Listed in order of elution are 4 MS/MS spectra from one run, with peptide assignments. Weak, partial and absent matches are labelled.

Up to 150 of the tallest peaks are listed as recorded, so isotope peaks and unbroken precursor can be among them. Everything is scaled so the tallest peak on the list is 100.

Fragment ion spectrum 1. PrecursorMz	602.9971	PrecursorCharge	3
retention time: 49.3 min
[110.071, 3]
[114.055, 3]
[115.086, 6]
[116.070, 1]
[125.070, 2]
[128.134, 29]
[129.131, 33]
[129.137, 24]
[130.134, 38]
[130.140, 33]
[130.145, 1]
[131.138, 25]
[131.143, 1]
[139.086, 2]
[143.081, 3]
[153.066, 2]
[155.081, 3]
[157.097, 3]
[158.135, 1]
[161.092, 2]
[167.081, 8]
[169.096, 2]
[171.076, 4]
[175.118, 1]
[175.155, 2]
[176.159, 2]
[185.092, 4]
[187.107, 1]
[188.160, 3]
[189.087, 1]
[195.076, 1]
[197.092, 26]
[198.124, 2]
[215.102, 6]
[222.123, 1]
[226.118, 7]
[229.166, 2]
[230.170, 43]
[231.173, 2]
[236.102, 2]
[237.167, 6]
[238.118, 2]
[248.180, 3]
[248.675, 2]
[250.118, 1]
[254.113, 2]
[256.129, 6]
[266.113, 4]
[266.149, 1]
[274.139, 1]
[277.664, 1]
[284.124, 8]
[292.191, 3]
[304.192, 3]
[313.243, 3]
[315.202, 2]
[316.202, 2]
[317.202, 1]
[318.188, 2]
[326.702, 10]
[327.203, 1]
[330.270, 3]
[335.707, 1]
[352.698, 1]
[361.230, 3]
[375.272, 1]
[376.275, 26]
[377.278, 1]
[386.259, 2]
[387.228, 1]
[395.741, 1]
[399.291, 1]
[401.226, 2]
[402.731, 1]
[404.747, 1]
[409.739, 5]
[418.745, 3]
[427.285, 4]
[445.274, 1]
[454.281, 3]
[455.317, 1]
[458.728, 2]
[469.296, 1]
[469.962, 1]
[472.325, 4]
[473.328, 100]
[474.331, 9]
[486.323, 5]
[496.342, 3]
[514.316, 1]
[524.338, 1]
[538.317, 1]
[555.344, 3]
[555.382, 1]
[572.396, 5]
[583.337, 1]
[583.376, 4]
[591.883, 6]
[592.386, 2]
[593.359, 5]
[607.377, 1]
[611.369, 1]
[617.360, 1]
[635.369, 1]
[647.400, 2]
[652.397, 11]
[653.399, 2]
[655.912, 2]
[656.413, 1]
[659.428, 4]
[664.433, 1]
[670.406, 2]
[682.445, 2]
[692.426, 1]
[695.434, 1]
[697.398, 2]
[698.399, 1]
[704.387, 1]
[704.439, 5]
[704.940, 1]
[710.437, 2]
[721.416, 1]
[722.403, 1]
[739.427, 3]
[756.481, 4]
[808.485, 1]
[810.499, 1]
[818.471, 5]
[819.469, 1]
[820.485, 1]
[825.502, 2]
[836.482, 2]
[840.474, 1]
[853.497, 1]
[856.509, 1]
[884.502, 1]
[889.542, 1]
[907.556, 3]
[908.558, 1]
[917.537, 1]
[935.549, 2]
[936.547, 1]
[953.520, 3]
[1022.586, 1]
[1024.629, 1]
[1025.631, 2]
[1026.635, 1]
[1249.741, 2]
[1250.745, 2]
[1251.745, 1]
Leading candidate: [Acetyl]-ATSPQK[TMT6plex]S[Phospho]PSVPK[TMT6plex]
Estimated confidence: 99%
Alternative assignments: none
Peak assignments: {"376.275": "y1", "473.328": "y2", "237.167": "y2++", "572.396": "y3", "659.428": "y4", "756.481": "y5", "114.055": "b1", "215.102": "b2", "884.502": "b6", "455.317": "y2-H2O", "825.502": "y6-H3PO4", "591.883": "y7-H3PO4++", "655.912": "y8-H3PO4++", "704.439": "y9-H3PO4++", "197.092": "b2-H2O", "284.124": "b3-H2O", "953.520": "b7-H3PO4", "187.107": "a2", "274.139": "a3", "856.509": "a6", "157.097": "internal SP-CO", "161.092": "internal TS-CO", "167.081": "internal SP-H2O", "171.076": "internal TS-H2O", "185.092": "internal SP", "189.087": "internal TS", "198.124": "internal PQ-CO", "226.118": "internal PQ", "486.323": "internal QK[TMT6plex]", "583.376": "internal PQK[TMT6plex]", "670.406": "internal SPQK[TMT6plex]", "230.170": "cleaved tag", "128.134": "tag reporter", "129.131": "tag reporter", "129.137": "tag reporter", "130.134": "tag reporter", "130.140": "tag reporter", "130.145": "tag reporter", "131.138": "tag reporter", "131.143": "tag reporter", "231.173": "cleaved tag isotope", "377.278": "y1 isotope", "474.331": "y2 isotope", "592.386": "y7-H3PO4++ isotope", "656.413": "y8-H3PO4++ isotope", "704.940": "y9-H3PO4++ isotope"}

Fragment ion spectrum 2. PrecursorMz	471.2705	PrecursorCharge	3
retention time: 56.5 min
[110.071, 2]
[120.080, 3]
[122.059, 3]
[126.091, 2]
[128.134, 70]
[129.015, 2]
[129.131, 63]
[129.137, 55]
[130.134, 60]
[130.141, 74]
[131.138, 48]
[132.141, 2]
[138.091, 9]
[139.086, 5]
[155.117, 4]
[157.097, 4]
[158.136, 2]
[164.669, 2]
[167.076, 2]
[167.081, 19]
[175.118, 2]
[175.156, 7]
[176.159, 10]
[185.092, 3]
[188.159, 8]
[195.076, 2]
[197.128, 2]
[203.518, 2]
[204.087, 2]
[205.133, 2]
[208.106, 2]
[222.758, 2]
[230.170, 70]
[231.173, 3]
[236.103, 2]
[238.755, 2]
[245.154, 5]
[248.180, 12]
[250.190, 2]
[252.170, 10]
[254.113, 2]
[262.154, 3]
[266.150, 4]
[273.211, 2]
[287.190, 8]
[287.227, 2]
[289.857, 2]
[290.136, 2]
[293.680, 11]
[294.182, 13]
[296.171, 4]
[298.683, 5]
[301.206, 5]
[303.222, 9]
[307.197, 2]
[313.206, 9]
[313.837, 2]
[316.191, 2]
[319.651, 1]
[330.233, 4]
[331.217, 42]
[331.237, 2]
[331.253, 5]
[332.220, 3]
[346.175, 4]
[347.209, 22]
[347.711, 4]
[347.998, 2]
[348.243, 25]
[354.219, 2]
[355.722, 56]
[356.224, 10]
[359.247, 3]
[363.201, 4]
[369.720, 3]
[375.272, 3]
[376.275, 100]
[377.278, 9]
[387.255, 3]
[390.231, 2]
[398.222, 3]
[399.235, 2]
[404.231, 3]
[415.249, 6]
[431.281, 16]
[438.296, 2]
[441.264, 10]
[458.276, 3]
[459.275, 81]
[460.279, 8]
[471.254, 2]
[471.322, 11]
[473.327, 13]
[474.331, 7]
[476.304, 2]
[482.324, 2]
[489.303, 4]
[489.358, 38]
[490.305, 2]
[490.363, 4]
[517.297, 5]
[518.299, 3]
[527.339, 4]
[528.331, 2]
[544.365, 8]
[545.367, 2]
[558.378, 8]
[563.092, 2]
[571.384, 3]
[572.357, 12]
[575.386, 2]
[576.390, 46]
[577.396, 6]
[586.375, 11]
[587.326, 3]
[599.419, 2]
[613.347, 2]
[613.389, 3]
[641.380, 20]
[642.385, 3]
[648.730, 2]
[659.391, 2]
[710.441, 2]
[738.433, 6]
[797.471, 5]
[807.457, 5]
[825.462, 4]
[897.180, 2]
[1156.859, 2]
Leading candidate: [TMT6plex]-TQLS[Phospho]PSIK[TMT6plex]
Estimated confidence: 98%
Alternative assignments: none
Peak assignments: {"376.275": "y1", "489.358": "y2", "576.390": "y3", "331.217": "b1", "459.275": "b2", "572.357": "b3", "359.247": "y1-NH3", "558.378": "y3-H2O", "441.264": "b2-H2O", "641.380": "b4-H3PO4", "738.433": "b5-H3PO4", "825.462": "b6-H3PO4", "303.222": "a1", "431.281": "a2", "544.365": "a3", "157.097": "internal PS-CO", "167.081": "internal PS-H2O", "185.092": "internal PS", "230.170": "cleaved tag", "128.134": "tag reporter", "129.131": "tag reporter", "129.137": "tag reporter", "130.134": "tag reporter", "130.141": "tag reporter", "131.138": "tag reporter", "132.141": "tag reporter isotope", "231.173": "cleaved tag isotope", "332.220": "b1 isotope", "377.278": "y1 isotope", "460.279": "b2 isotope", "490.363": "y2 isotope", "545.367": "a3 isotope", "577.396": "y3 isotope", "642.385": "b4-H3PO4 isotope"}

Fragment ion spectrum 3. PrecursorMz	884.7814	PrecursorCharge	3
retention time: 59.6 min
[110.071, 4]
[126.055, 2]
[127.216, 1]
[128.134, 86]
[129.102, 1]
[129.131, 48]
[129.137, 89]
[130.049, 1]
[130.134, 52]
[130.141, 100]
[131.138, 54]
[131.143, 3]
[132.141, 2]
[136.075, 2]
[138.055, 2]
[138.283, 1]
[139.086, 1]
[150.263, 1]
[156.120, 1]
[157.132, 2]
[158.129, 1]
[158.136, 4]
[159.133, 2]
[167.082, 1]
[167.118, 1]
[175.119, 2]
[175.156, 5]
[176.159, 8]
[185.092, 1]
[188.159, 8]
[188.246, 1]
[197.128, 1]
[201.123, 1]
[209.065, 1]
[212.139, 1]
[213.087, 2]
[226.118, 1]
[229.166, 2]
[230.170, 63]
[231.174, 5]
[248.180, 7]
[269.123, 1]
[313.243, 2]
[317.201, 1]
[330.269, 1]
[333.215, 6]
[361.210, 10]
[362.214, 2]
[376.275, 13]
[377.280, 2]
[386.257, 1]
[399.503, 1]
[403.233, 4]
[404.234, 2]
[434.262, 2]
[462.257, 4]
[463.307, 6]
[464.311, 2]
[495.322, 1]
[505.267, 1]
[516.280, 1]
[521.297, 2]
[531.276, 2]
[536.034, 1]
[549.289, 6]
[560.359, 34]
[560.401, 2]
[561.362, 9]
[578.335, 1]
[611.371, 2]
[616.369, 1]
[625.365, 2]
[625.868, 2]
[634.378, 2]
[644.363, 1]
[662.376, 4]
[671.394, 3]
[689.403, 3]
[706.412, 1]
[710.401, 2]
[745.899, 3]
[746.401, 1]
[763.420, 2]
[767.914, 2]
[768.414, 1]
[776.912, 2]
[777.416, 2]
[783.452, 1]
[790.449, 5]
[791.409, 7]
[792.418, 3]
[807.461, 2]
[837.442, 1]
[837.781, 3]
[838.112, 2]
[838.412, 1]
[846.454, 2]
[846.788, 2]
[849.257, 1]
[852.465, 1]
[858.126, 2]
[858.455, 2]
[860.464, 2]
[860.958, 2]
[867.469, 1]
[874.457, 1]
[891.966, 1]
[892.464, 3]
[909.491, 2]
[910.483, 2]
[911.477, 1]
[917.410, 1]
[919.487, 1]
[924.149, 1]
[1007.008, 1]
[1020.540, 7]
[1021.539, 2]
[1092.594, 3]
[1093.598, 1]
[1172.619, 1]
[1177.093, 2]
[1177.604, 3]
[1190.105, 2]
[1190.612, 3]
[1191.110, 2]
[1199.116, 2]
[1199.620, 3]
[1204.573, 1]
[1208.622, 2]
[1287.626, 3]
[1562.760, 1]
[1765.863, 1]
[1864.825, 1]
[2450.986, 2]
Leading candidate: [TMT6plex]-MTSLETK[TMT6plex]TS[Phospho]DTETEPSK[TMT6plex]
Estimated confidence: 75%
Alternative assignments: [TMT6plex]-MTSLETK[TMT6plex]T[Phospho]SDTETEPSK[TMT6plex], probability 25%
Peak assignments, taking the likeliest candidate: {"376.275": "y1", "463.307": "y2", "560.359": "y3", "689.403": "y4", "790.449": "y5", "919.487": "y6", "1020.540": "y7", "361.210": "b1", "462.257": "b2", "549.289": "b3", "662.376": "b4", "791.409": "b5", "892.464": "b6", "625.365": "b7++", "671.394": "y4-H2O", "531.276": "b3-H2O", "644.363": "b4-H2O", "874.457": "b6-H2O", "710.401": "b9-H3PO4++", "767.914": "b10-H3PO4++", "333.215": "a1", "434.262": "a2", "521.297": "a3", "634.378": "a4", "763.420": "a5", "230.170": "cleaved tag", "128.134": "tag reporter", "129.131": "tag reporter", "129.137": "tag reporter", "130.134": "tag reporter", "130.141": "tag reporter", "131.138": "tag reporter", "131.143": "tag reporter", "132.141": "tag reporter isotope", "231.174": "cleaved tag isotope", "362.214": "b1 isotope", "377.280": "y1 isotope", "464.311": "y2 isotope", "561.362": "y3 isotope", "625.868": "b7++ isotope", "768.414": "b10-H3PO4++ isotope", "792.418": "b5 isotope", "1021.539": "y7 isotope"}

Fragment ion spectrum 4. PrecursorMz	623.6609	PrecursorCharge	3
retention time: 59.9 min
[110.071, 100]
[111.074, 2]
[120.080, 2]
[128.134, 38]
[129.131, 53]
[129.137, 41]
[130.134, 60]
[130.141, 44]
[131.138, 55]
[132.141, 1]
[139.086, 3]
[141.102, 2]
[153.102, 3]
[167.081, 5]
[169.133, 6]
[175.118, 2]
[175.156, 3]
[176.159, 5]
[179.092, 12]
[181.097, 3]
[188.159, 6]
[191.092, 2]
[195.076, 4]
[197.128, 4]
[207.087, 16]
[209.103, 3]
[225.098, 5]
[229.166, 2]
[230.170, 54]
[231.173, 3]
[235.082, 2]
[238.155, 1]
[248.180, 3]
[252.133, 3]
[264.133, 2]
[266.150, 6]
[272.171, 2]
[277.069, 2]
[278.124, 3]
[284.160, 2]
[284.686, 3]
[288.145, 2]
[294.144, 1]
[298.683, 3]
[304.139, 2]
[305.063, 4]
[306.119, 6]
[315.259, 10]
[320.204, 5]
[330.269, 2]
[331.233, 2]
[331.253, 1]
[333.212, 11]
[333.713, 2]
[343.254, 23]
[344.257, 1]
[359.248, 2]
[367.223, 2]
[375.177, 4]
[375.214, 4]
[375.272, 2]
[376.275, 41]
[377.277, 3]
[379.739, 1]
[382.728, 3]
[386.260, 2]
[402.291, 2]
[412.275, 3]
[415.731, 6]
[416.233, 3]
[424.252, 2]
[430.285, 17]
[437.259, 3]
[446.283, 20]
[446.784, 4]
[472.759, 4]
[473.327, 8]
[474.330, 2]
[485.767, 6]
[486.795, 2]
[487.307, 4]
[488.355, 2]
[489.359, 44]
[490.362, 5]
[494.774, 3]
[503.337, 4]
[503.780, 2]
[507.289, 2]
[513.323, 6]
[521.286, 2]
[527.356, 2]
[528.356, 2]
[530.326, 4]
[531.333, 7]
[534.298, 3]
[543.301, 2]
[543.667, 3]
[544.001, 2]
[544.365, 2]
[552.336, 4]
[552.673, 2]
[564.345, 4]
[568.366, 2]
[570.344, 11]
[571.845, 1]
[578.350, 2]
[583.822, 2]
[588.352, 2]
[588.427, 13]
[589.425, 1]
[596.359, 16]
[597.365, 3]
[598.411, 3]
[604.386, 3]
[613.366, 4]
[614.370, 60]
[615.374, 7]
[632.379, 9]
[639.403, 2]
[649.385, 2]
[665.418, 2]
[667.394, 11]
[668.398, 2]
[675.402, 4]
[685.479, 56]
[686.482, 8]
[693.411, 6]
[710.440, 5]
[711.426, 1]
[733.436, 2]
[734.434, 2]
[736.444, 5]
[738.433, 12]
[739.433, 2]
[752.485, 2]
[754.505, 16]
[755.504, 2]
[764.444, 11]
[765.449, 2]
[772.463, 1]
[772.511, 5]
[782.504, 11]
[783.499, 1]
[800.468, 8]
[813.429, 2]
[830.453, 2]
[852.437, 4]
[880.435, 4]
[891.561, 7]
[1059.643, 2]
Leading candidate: [TMT6plex]-LSTT[Phospho]PAHS[Phospho]PVLK[TMT6plex]
Estimated confidence: 98%
Alternative assignments: none
Peak assignments: {"376.275": "y1", "489.359": "y2", "588.427": "y3", "685.479": "y4", "343.254": "b1", "430.285": "b2", "531.333": "b3", "880.435": "b6", "359.248": "y1-NH3", "754.505": "y5-H3PO4", "891.561": "y6-H3PO4", "446.283": "y6-H3PO4++", "1059.643": "y8-H3PO4", "530.326": "y8-H3PO4++", "412.275": "b2-H2O", "513.323": "b3-H2O", "614.370": "b4-H3PO4", "711.426": "b5-H3PO4", "315.259": "a1", "402.291": "a2", "503.337": "a3", "852.437": "a6", "169.133": "internal PV-CO", "197.128": "internal PV", "209.103": "internal AH", "277.069": "internal HS[Phospho]-CO", "305.063": "internal HS[Phospho]", "110.071": "immonium H", "230.170": "cleaved tag", "128.134": "tag reporter", "129.131": "tag reporter", "129.137": "tag reporter", "130.134": "tag reporter", "130.141": "tag reporter", "131.138": "tag reporter", "111.074": "immonium H isotope", "132.141": "tag reporter isotope", "231.173": "cleaved tag isotope", "344.257": "b1 isotope", "377.277": "y1 isotope", "446.784": "y6-H3PO4++ isotope", "490.362": "y2 isotope", "589.425": "y3 isotope", "615.374": "b4-H3PO4 isotope", "686.482": "y4 isotope", "755.504": "y5-H3PO4 isotope"}

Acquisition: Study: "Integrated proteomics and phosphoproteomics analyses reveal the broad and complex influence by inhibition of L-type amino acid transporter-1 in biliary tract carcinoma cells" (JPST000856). Organism of origin: Homo sapiens. The sample: strain: KKU-100; material: biliary tract cancer cells; extract: IMAC phosphopeptide enrichment. Proteolysis: trypsin. Instrument used: Q Exactive.